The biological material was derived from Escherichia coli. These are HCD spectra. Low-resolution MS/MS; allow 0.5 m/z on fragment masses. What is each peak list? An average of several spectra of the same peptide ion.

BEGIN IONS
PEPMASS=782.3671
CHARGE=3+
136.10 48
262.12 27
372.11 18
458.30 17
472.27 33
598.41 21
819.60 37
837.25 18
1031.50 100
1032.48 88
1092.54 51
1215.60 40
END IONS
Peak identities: 262.12 -> y2 +SR; 1215.60 -> y10; 372.11 -> y3-H2O; 1031.50 -> y8 or b9; 136.10 -> imm Y
First choice: GLQFNPMENVALDFSYEQSR [0.60]